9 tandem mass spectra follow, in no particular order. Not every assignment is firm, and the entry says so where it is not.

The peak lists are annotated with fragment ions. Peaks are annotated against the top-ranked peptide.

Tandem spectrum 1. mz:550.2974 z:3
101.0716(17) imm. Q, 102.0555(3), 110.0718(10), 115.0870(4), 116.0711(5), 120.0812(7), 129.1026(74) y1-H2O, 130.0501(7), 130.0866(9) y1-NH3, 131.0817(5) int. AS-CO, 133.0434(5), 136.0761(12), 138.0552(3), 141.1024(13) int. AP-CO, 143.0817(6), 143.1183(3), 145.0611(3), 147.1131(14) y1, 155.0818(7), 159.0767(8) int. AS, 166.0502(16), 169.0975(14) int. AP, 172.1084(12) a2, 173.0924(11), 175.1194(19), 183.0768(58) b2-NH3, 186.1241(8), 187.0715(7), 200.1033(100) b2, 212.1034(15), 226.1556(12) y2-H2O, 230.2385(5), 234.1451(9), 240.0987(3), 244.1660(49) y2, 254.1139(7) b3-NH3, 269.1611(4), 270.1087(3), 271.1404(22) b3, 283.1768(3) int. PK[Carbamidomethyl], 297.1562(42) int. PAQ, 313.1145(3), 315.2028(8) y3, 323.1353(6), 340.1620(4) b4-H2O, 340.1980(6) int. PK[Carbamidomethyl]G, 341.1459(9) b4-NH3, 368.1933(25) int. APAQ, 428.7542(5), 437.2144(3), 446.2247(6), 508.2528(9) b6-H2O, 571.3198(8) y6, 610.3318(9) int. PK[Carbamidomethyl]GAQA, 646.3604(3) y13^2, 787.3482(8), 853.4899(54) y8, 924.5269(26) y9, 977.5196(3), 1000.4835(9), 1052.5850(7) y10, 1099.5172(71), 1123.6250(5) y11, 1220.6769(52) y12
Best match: AQASAPAQAPK[Carbamidomethyl]GAQAPK
Confidence in the match: 65%
Could also be: anything else - 35%

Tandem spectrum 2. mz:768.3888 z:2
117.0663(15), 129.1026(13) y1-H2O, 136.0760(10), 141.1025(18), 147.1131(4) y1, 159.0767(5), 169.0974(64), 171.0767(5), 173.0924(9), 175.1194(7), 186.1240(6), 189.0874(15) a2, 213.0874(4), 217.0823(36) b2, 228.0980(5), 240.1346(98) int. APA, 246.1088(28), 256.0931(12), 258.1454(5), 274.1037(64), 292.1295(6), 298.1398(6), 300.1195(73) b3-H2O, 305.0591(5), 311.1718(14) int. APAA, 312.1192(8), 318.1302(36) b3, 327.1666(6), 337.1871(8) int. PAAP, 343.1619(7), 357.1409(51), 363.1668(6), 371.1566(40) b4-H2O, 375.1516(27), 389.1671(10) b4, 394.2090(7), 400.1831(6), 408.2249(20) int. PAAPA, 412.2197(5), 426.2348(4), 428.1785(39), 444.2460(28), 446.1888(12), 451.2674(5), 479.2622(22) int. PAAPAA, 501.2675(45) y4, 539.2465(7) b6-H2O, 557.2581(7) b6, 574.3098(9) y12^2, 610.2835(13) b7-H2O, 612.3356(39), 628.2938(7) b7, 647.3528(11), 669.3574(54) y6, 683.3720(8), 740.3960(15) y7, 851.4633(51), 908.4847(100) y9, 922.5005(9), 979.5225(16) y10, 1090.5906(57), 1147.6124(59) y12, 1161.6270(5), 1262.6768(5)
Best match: SETAPAAPAAPAPAE[Carbamidomethyl]K
Confidence in the match: 50%
Could also be: anything else - 50%

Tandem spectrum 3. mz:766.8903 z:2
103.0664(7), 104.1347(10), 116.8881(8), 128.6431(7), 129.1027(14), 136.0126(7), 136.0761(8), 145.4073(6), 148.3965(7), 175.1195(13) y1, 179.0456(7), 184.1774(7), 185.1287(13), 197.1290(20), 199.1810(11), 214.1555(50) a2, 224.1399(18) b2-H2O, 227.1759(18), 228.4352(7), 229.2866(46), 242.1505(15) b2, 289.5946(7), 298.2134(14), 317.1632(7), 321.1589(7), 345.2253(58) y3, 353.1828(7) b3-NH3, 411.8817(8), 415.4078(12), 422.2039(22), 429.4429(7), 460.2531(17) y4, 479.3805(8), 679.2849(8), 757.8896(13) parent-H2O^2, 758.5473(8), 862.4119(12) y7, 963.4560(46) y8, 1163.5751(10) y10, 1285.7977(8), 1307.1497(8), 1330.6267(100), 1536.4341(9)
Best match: QIQSLTC[Carbamidomethyl]E[Methyl]VDGLR
Confidence in the match: 85%
Could also be: anything else - 15%

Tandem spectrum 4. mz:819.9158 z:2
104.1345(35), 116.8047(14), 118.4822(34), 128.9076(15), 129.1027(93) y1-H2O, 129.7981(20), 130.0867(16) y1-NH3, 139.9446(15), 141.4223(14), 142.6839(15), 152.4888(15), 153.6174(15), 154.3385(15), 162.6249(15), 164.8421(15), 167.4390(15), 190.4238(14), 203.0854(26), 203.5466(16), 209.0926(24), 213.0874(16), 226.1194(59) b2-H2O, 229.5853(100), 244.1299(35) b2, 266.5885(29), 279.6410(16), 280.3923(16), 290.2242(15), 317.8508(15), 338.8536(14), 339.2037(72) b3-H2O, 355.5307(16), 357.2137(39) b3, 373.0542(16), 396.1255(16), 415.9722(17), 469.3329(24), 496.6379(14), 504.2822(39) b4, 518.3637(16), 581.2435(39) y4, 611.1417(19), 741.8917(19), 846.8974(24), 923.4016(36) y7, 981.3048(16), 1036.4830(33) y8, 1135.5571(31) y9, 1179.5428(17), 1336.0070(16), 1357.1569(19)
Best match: DKLFVINEVC[Carbamidomethyl]E[Methyl]MK
Confidence in the match: 85%
Could also be: anything else - 15%

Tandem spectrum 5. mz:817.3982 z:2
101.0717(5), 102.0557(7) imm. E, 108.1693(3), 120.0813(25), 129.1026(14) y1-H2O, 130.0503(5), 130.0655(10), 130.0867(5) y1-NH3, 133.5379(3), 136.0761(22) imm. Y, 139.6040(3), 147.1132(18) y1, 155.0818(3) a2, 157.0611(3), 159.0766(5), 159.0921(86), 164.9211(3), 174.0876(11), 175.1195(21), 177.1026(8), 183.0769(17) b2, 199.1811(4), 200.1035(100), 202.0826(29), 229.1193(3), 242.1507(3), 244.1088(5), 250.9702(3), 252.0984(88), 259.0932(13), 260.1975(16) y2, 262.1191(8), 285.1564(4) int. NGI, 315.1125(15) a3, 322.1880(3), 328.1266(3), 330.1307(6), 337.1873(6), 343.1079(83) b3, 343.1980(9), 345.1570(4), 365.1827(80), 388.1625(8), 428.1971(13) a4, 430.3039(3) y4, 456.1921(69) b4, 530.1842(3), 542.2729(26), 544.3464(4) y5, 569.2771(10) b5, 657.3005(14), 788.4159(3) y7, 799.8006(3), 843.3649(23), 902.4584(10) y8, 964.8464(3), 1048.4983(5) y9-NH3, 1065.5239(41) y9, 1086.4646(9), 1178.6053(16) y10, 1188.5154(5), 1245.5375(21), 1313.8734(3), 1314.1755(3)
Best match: [Formyl]-GPC[Carbamidomethyl]IIYNEDNGIIK
Confidence in the match: 90%
Could also be: -

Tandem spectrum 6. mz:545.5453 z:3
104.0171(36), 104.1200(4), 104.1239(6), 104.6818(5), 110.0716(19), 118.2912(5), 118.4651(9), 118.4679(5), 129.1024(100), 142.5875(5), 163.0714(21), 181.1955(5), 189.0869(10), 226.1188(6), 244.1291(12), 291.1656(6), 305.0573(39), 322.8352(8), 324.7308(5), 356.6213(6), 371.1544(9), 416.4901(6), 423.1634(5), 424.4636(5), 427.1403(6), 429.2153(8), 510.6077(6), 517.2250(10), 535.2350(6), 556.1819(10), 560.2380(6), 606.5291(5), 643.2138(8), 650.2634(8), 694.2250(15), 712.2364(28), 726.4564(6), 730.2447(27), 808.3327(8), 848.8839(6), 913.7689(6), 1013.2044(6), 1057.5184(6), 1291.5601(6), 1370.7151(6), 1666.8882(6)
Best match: none found

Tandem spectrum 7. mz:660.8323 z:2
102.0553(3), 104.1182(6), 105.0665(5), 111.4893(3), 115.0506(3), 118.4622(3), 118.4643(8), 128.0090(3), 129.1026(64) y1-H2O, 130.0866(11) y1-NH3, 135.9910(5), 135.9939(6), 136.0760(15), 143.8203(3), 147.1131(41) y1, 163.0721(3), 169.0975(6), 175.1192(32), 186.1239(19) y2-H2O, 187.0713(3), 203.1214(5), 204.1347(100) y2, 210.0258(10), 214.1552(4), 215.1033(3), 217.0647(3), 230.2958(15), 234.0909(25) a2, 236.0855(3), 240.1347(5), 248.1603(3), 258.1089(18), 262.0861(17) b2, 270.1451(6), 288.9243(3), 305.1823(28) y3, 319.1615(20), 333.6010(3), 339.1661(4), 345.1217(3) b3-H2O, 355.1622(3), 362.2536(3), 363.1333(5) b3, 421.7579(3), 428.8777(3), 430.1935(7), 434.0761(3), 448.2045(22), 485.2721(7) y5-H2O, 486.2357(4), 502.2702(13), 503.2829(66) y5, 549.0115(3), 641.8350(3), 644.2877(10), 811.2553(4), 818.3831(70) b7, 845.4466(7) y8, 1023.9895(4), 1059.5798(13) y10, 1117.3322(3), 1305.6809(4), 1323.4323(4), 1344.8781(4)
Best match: SC[Propionamide]TLARDPTTGK
Confidence in the match: 70%
Could also be: anything else - 30%

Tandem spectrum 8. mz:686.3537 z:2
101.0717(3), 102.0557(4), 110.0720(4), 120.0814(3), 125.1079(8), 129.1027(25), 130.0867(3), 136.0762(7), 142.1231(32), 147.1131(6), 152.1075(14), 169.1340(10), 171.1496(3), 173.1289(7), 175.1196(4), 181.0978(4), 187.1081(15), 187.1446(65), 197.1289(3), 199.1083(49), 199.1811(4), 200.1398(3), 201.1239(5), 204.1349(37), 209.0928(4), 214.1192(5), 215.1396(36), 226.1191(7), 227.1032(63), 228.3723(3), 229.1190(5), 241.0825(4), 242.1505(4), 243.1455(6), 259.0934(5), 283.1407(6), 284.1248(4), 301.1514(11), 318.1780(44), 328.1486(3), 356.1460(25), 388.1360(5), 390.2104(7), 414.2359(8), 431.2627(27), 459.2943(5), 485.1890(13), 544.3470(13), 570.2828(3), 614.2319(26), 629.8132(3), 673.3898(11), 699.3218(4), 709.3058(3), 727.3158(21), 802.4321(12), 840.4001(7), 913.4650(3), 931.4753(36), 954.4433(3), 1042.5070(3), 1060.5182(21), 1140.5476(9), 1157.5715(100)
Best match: none found

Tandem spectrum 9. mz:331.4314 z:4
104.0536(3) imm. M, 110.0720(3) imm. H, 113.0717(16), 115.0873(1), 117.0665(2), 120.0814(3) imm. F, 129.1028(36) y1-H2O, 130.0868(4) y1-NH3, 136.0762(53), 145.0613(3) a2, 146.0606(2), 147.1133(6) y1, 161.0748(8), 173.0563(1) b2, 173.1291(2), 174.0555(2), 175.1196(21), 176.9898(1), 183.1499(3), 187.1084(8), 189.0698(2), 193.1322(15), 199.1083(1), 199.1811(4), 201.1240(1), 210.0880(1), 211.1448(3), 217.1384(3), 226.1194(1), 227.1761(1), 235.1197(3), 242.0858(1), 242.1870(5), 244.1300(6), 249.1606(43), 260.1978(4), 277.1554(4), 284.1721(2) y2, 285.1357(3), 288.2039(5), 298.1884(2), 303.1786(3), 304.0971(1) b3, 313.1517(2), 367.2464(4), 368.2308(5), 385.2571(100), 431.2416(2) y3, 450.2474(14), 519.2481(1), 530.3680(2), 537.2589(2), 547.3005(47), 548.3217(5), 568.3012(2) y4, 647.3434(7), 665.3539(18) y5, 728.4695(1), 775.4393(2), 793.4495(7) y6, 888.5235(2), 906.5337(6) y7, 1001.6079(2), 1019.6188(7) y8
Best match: N[Deamidated]GMILKPHFHK
Confidence in the match: 90%
Could also be: -

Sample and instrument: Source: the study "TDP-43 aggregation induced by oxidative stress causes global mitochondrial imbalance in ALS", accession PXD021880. The sample derives from Mus musculus. The proteins had been digested by trypsin. Acquisition was done on Q Exactive HF. Processing: isotope clusters collapsed and converted to charge 1; other peaks left as measured.